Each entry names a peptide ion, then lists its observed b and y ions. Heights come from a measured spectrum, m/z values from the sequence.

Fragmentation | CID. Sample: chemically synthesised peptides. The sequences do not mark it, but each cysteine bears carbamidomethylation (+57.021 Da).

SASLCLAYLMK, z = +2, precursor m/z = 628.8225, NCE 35
554.301:1000 = y(4)
898.453:981 = y(7)
549.788:759 = y(9)^2
1098.569:537 = y(9)
391.237:389 = y(3)
738.422:389 = y(6)
1110.532:370 = b(10)
703.344:296 = b(7)
1011.537:278 = y(8)
278.153:222 = y(2)
866.408:222 = b(8)
979.492:167 = b(9)
506.272:130 = y(8)^2
519.223:111 = b(5)
585.307:93 = y(10)^2
246.108:74 = b(3)
313.173:74 = y(5)^2
359.193:74 = b(4)
449.730:74 = y(7)^2

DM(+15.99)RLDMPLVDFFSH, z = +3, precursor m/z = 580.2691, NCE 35
494.733:1000 = b(8)^2
544.267:1000 = b(9)^2
481.243:990 = y(8)^2
652.273:950 = y(5)
751.341:720 = y(6)
778.322:680 = b(6)
438.191:450 = b(7)^2
537.246:350 = y(4)
748.849:200 = b(12)^2
601.781:190 = b(10)^2
988.459:180 = b(8)
390.177:150 = y(3)
376.174:140 = y(6)^2
961.478:140 = y(8)
792.365:130 = b(13)^2
546.763:120 = y(9)^2
647.282:120 = b(5)
864.425:120 = y(7)
675.315:100 = b(11)^2
243.109:90 = y(2)
389.665:80 = b(6)^2
532.255:80 = b(4)
738.869:60 = y(12)^2
432.716:50 = y(7)^2
660.818:40 = y(11)^2
324.145:30 = b(5)^2
604.276:30 = y(10)^2
812.387:30 = y(13)^2
263.070:20 = b(2)
269.126:20 = y(4)^2
326.640:20 = y(5)^2
875.375:10 = b(7)

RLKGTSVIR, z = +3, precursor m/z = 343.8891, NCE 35
270.192:1000 = b(2)
288.203:1000 = y(2)
474.303:1000 = y(4)
387.271:750 = y(3)
398.287:750 = b(3)
175.119:375 = y(1)
228.158:250 = b(4)^2
278.682:250 = b(5)^2
455.309:250 = b(4)
428.274:125 = b(8)^2

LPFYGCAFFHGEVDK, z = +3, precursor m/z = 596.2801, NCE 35
788.848:1000 = y(13)^2
715.314:571 = y(12)^2
633.782:469 = y(11)^2
837.375:306 = y(14)^2
820.864:204 = b(14)^2
547.272:82 = y(5)
684.331:61 = y(6)
211.144:41 = b(2)
245.629:41 = y(4)^2
358.213:41 = b(3)
521.276:41 = b(4)
578.297:41 = b(5)
713.816:41 = b(12)^2
831.400:41 = y(7)
342.669:20 = y(6)^2
605.271:20 = y(10)^2
620.784:20 = b(10)^2
763.350:20 = b(13)^2
809.365:20 = b(7)
956.433:20 = b(8)
978.468:20 = y(8)
1103.502:20 = b(9)

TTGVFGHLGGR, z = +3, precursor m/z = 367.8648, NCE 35
450.246:1000 = y(9)^2
203.103:110 = b(2)
500.770:80 = y(10)^2
175.119:60 = y(1)
506.261:50 = b(5)
421.735:30 = y(8)^2
289.162:20 = y(3)
372.201:20 = y(7)^2
402.246:20 = y(4)
270.156:10 = y(5)^2
298.667:10 = y(6)^2
359.193:10 = b(4)

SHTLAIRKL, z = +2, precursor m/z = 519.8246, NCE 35
814.551:1000 = y(7)
225.098:875 = b(2)
454.277:688 = b(8)^2
713.503:656 = y(6)
600.419:406 = y(5)
326.146:250 = b(3)
260.197:219 = y(2)
529.382:219 = y(4)
416.298:188 = y(3)
476.309:188 = y(8)^2
439.230:94 = b(4)
779.452:94 = b(7)
390.230:62 = b(7)^2
623.351:62 = b(6)
407.779:31 = y(7)^2

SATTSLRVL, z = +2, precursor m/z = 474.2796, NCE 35
361.172:1000 = b(4)
395.245:590 = y(7)^2
500.355:370 = y(4)
688.435:360 = y(6)
587.388:310 = y(5)
789.483:310 = y(7)
717.389:300 = b(7)
408.732:270 = b(8)^2
816.457:250 = b(8)
387.271:200 = y(3)
231.170:160 = y(2)
448.204:150 = b(5)
260.124:130 = b(3)
159.076:80 = b(2)
344.721:70 = y(6)^2
561.288:60 = b(6)
430.764:40 = y(8)^2
359.198:30 = b(7)^2

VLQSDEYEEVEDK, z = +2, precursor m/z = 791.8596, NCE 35
685.783:1000 = y(11)^2
1242.501:740 = y(10)
911.399:360 = y(7)
748.336:290 = y(6)
1370.559:270 = y(11)
1040.442:250 = y(8)
1155.469:250 = y(9)
1192.537:230 = b(10)
391.182:220 = y(3)
619.293:220 = y(5)
742.325:220 = y(12)^2
490.251:210 = y(4)
1093.468:140 = b(9)
341.218:100 = b(3)
964.426:100 = b(8)
1321.579:100 = b(11)
262.140:80 = y(2)
543.277:70 = b(5)
672.320:70 = b(6)
835.383:70 = b(7)
428.250:40 = b(4)
1436.606:40 = b(12)
374.672:20 = y(6)^2
578.238:10 = y(9)^2

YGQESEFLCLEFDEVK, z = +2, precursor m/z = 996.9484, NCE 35
1039.476:1000 = y(8)
1152.561:700 = y(9)
1299.629:680 = y(10)
766.362:420 = y(6)
879.446:390 = y(7)
637.319:320 = y(5)
1515.704:310 = y(12)
954.420:260 = b(8)
1428.672:240 = y(11)
1227.535:130 = b(10)
1356.578:130 = b(11)
841.336:120 = b(7)
490.251:110 = y(4)
1114.451:110 = b(9)
1644.746:110 = y(13)
478.193:90 = b(4)
694.268:80 = b(6)
886.906:60 = y(14)^2
1503.646:60 = b(12)
1618.673:60 = b(13)
349.151:50 = b(3)
375.224:40 = y(3)
915.417:40 = y(15)^2
1846.784:40 = b(15)
565.225:30 = b(5)
1747.716:30 = b(14)
1829.826:20 = y(15)

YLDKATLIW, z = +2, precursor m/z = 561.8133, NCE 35
918.529:1000 = b(8)
205.097:380 = y(1)
805.445:230 = b(7)
459.768:200 = b(8)^2
318.181:170 = y(2)
846.472:170 = y(7)
403.226:130 = b(7)^2
277.155:70 = b(2)
431.265:40 = y(3)
532.313:40 = y(4)
692.361:40 = b(6)
392.182:30 = b(3)
520.277:30 = b(4)
591.314:30 = b(5)
603.350:20 = y(5)
731.445:10 = y(6)

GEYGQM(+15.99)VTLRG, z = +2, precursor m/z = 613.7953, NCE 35
520.763:1000 = y(9)^2
576.279:560 = b(10)^2
446.272:250 = y(4)
877.456:200 = y(8)
692.376:130 = y(6)
545.341:120 = y(5)
781.319:110 = b(7)
995.450:100 = b(9)
345.224:80 = y(3)
232.140:70 = y(2)
820.435:70 = y(7)
585.285:60 = y(10)^2
882.366:60 = b(8)
535.215:50 = b(5)
1040.519:50 = y(9)
350.135:40 = b(3)
682.250:40 = b(6)
407.156:30 = b(4)
410.721:30 = y(7)^2
439.232:20 = y(8)^2
187.071:10 = b(2)

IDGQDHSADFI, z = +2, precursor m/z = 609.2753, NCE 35
543.728:1000 = b(10)^2
939.380:360 = b(9)
1086.449:220 = b(10)
552.733:190 = y(10)^2
279.170:140 = y(2)
824.353:130 = b(8)
989.432:130 = y(9)
495.220:100 = y(9)^2
229.118:60 = b(2)
470.194:60 = b(9)^2
666.284:40 = b(6)
804.352:40 = y(7)
552.266:30 = y(5)
753.316:30 = b(7)
1104.459:30 = y(10)
394.197:20 = y(3)
414.198:10 = b(4)
465.234:10 = y(4)
529.225:10 = b(5)
689.325:10 = y(6)

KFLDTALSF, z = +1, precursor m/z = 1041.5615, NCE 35
789.451:1000 = b(7)
876.483:770 = b(8)
676.366:330 = b(6)
504.282:250 = b(4)
605.329:70 = b(5)
389.255:50 = b(3)
913.467:30 = y(8)
766.398:20 = y(7)